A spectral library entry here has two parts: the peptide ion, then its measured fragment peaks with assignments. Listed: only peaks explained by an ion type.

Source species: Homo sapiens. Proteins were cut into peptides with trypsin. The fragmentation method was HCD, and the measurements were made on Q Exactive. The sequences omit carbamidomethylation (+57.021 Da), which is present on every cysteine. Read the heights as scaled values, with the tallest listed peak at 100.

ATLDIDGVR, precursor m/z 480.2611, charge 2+
145.097 43 a2
173.092 36 b2
175.119 48 y1
331.210 71 y3
446.232 18 y4
559.320 48 y5
674.345 100 y6
787.432 59 y7
Confidence in the match: very strong, 99%

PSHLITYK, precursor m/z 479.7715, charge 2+
129.102 100 y1-H2O
130.086 29 y1-NH3
136.076 82 imm. Y
147.113 91 y1
157.097 33 a2
185.092 18 b2
225.099 25 internal SH
251.151 25 internal HL
310.175 22 y2
387.730 34 y6^2+
411.223 69 y3
435.237 23 b4
524.306 41 y4
637.398 33 y5
Confidence in the match: very strong, 99%

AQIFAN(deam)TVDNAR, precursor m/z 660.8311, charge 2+
120.081 7 imm. F
175.118 9 y1
183.076 11 b2-NH3
200.102 100 b2
313.186 10 b3
360.197 12 y3
574.287 8 y5
675.339 30 y6
790.371 23 y7
861.401 31 y8
1008.469 48 y9
1121.544 28 y10
Confidence in the match: very strong, 99%